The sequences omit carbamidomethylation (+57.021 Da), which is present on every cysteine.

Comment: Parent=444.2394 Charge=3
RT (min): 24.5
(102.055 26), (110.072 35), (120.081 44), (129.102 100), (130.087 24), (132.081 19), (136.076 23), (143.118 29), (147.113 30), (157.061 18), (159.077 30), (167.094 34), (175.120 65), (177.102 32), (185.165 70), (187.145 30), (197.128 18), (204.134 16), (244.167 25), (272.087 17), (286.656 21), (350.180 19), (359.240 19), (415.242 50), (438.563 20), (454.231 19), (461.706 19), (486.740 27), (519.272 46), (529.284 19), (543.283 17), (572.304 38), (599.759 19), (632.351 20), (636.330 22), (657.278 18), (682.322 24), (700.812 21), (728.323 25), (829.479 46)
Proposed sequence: RRQEELCLAR
Reliability: 0.99
Modifications: only the fixed ones
Error: +2.1 ppm
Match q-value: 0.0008
Order taken from the database: R1-E5
Fragment ions: {"102.055": "E immonium", "175.120": "y1", "350.180": "b5++", "359.240": "y3", "438.563": "precursor-NH3+++", "486.740": "b7++", "519.272": "y4", "543.283": "b8++", "632.351": "y5", "682.322": "b5-NH3"}

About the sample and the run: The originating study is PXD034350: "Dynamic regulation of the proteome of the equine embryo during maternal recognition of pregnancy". The material is from Equus caballus. Recorded for this sample: material: embryo (conceptus). Protease for the digest: trypsin. Note that the data were acquired on Q Exactive HF with HCD fragmentation.